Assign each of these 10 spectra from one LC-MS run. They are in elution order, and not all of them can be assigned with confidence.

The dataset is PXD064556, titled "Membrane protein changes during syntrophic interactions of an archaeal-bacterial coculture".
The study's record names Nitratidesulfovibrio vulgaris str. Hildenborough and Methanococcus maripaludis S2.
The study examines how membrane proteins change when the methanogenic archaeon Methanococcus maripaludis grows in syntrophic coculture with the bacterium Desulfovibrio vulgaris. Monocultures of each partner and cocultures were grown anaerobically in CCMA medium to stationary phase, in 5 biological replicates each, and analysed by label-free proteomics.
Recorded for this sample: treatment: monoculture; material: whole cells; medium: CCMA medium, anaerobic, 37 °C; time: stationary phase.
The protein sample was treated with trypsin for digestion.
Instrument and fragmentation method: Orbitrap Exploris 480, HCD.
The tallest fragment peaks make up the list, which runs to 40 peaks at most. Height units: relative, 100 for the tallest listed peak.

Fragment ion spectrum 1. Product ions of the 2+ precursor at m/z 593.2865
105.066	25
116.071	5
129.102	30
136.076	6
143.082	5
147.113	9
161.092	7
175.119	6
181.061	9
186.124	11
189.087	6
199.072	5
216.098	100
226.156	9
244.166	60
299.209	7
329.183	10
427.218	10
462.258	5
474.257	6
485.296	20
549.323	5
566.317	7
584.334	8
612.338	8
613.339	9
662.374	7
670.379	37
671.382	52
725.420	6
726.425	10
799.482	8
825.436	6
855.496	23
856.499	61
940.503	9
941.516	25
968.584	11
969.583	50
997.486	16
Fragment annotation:
  129.102 y1-H2O
  136.076 immonium Y
  147.113 y1
  161.092 a2
  189.087 b2
  462.258 y4
  662.374 y6
  825.436 y7
  997.486 y9
ID: STGDYTVDVTK
Confidence: strong
Monoisotopic mass: 1184.5561 Da | Bond coverage: 5 of 10 | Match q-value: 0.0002

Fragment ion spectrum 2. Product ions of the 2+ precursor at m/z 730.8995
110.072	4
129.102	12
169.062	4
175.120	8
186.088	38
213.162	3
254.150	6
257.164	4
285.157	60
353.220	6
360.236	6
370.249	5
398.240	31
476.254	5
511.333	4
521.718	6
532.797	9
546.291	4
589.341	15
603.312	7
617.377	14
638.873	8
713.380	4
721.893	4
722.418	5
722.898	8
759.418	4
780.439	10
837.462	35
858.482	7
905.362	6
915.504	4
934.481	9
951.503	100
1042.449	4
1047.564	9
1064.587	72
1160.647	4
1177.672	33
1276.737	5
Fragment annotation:
  129.102 y1-H2O
  546.291 y6
  603.312 y7
  721.893 p-H2O(2+)
  759.418 b7
  858.482 b8
  915.504 b9
ID: RGEIFGVVGPTGSGK
Confidence: weak
Apparently also in the isolation window: ANVLINGYGSIGKR/2 at m/z 731.41, with y1 175.120, b2 186.088, b3 285.157, y3 360.236, b4 398.240, y6 617.377, y7 780.439, y8 837.462, y9 951.503, y10 1064.587, y11 1177.672, y12 1276.737

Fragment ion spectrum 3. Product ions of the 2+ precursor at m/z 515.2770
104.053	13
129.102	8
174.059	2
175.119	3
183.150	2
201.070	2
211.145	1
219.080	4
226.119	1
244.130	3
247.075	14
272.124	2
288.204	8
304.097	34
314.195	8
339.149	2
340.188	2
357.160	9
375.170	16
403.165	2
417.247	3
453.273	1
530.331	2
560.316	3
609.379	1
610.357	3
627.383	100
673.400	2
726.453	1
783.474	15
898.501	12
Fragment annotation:
  104.053 immonium M
  175.119 y1
  183.150 internal PI-CO
  211.145 internal PI
  219.080 a2
  247.075 b2
  272.124 internal DGV
  288.204 y2
  304.097 b3
  314.195 y5(2+)
  340.188 internal PIE
  375.170 a4
  403.165 b4
  417.247 y3
  453.273 internal PIEL
  530.331 y4
  609.379 y5-H2O
  610.357 y5-NH3
  627.383 y5
  726.453 y6
  783.474 y7
  898.501 y8
ID: MDGVPIELR
Confidence: very strong
Monoisotopic mass: 1028.5325 Da | Bond coverage: 8 of 8 | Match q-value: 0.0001

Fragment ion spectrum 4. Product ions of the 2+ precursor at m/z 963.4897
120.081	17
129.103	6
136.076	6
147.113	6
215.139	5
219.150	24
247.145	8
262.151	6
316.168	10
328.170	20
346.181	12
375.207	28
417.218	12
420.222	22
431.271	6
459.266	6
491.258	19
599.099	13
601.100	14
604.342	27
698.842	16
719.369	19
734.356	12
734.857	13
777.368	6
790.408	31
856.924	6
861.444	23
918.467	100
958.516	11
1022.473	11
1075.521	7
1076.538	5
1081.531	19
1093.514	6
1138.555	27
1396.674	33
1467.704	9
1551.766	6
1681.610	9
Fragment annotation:
  129.103 y1-H2O
  147.113 y1
  215.139 b2
  316.168 internal MIA
  328.170 b3-H2O
  346.181 b3
  375.207 y3
  417.218 b8-H2O(2+)
  431.271 a4
  459.266 b4
  698.842 y12(2+)
  734.356 y13(2+)
  734.857 y13(2+) 13C
  777.368 y6
  1075.521 y9
  1396.674 y12
  1467.704 y13
  1551.766 b14
ID: ITMIAPSHGQIWTDPMK
Confidence: very strong
Monoisotopic mass: 1924.9539 Da | Bond coverage: 8 of 16 | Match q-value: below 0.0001

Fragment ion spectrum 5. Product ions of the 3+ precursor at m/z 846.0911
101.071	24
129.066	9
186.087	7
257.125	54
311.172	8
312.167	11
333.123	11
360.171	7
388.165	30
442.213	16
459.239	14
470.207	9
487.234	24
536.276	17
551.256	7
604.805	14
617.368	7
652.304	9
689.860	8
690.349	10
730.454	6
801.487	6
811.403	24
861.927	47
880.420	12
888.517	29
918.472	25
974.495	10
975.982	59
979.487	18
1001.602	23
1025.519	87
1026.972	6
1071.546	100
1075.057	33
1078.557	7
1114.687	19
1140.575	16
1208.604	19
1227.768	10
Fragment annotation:
  101.071 a2
  129.066 b2
  186.087 internal GQ
  257.125 b3
  360.171 a4
  388.165 b4
  459.239 a5
  470.207 b5-NH3
  487.234 b5
  536.276 y10(2+)
  604.805 y11(2+)
  689.860 y13(2+)
  811.403 y16(2+)
  861.927 y17(2+)
  918.472 y18(2+)
  974.495 y9
  975.982 y19(2+)
  1025.519 y20(2+)
  1071.546 y10
  1075.057 y21(2+)
  1140.575 y22(2+)
  1208.604 y11
ID: AGQMVVDITGGEGIHPPNLMVGGMR
Confidence: very strong
Monoisotopic mass: 2535.2396 Da | Bond coverage: 12 of 24 | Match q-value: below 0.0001
Apparently also in the isolation window: MNSMLLISALGKDAVK/2 at m/z 845.97, with b3 333.123, y8 801.487, y9 888.517, y10 1001.602, y11 1114.687, y12 1227.768

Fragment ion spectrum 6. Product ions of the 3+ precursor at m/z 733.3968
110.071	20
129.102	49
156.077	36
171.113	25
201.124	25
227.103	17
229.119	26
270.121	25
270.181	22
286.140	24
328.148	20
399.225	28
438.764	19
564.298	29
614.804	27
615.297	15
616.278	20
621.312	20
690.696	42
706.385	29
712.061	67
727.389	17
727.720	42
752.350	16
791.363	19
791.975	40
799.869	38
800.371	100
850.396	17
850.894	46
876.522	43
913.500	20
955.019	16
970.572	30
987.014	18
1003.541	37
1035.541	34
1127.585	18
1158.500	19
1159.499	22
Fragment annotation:
  171.113 y2-H2O
  286.140 y3-NH3
  614.804 b11(2+)
  616.278 b6
  690.696 y19(3+)
  712.061 p-CH4SO(3+)
  727.389 p-H2O(3+)
  727.720 p-NH3(3+)
  913.500 y17(2+)
  955.019 y18-CH4SO(2+)
  970.572 y9
  987.014 y18(2+)
  1003.541 y19-CH4SO(2+)
  1035.541 y19(2+)
ID: KPM[+15.9949]GADDRIIDIVLDRANGL
Confidence: strong
Monoisotopic mass: 2197.1525 Da | Bond coverage: 5 of 19 | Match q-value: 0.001

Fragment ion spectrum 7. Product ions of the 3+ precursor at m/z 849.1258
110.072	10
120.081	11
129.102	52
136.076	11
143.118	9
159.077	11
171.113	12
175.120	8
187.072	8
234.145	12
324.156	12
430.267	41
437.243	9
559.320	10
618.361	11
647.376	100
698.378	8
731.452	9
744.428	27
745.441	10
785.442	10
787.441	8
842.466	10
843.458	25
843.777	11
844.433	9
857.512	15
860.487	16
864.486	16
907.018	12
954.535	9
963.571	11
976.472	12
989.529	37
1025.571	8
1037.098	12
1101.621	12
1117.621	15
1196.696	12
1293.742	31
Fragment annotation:
  120.081 immonium F
  159.077 a2
  175.120 y1
  187.072 b2
  559.320 y9(2+)
  618.361 y5
  731.452 y6
  785.442 y13(2+)
  842.466 y14(2+)
  843.458 p-NH3(3+)
  844.433 b8-H2O
  860.487 y7
  954.535 y16-NH3(2+)
  976.472 b9
  989.529 y8
  1117.621 y9
ID: DAGTEFIKNPIEIKEEITQLTR
Confidence: strong
Monoisotopic mass: 2544.3435 Da | Bond coverage: 9 of 21 | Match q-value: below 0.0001
Apparently also in the isolation window: AVSALNPTSIAVEPPELIGSGIPVSK/3 at m/z 849.48, with b2 171.113, y2 234.145, y4 430.267, y8 744.428, y9 857.512, b11 1025.571, y12 1196.696, y13 1293.742

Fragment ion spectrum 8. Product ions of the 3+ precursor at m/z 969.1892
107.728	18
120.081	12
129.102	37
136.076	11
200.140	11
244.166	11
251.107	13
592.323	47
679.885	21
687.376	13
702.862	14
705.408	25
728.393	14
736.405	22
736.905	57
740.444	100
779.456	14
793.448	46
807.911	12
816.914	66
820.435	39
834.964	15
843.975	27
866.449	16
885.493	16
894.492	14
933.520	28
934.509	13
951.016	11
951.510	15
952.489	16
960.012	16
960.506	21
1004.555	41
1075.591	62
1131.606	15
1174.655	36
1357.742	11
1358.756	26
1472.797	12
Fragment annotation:
  129.102 y1-H2O
  244.166 y2
  592.323 y5
  702.862 b14(2+)
  705.408 y6
  807.911 b16-H2O(2+)
  816.914 b16(2+)
  820.435 y7
  866.449 b17(2+)
  933.520 y8
  951.510 b19(2+)
  952.489 y18(2+)
  1004.555 y9
  1075.591 y10
  1131.606 b11
  1174.655 y11
ID: MGSGIIKTITETDGLDVVAAIDIPNHPK
Confidence: strong
Monoisotopic mass: 2904.5267 Da | Bond coverage: 12 of 27 | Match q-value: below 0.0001

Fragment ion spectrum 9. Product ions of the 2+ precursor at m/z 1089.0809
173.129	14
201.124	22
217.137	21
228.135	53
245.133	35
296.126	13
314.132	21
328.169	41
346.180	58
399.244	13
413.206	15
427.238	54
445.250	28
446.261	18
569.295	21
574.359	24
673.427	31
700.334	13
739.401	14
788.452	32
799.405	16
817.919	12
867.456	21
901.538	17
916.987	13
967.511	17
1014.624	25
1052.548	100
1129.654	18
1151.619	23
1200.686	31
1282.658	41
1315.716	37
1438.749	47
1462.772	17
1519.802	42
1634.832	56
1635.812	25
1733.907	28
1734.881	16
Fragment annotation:
  228.135 b2
  328.169 internal MVP
  413.206 internal VPDT
  427.238 internal VMVP
  569.295 internal PDTVGV
  739.401 b7
  1052.548 y9
  1151.619 y10
  1282.658 y11
  1438.749 y13
  1519.802 y14-H2O
ID: INVPDTVGVMVPNSMSYLIK
Confidence: strong
Monoisotopic mass: 2176.1272 Da | Bond coverage: 5 of 19 | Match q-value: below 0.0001

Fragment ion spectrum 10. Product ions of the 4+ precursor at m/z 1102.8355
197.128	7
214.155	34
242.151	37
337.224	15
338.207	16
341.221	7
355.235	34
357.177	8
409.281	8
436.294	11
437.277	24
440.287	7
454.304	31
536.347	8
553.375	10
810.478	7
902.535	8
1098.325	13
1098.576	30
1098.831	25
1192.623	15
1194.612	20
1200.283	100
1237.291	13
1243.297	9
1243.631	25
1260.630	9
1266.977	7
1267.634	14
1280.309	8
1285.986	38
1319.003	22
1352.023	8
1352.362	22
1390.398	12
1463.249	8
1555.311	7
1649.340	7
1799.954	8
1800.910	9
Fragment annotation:
  214.155 a2
  242.151 b2
  337.224 b3-H2O
  338.207 b3-NH3
  355.235 b3
  357.177 internal VGAE
  436.294 b4-H2O
  437.277 b4-NH3
  454.304 b4
  536.347 b5-NH3
  553.375 b5
  810.478 b8
  902.535 y7
  1098.325 p-H2O(4+)
  1098.576 p-NH3(4+)
  1098.831 p-NH3(4+) 13C
  1192.623 y19(2+)
  1200.283 y31(3+)
  1243.297 y32(3+)
  1243.631 y32(3+) 13C
  1266.977 y33(3+)
  1285.986 y34(3+)
  1319.003 y35(3+)
  1352.023 y36(3+)
  1352.362 y36(3+) 13C
  1463.249 y24(2+)
  1555.311 y26(2+)
  1649.340 y28(2+)
  1799.954 y31(2+)
ID: QIIVVGAEPGFSTAIQNIADHVIRVEEDFELDKEKLEQK
Confidence: strong
Monoisotopic mass: 4407.2962 Da | Bond coverage: 12 of 38 | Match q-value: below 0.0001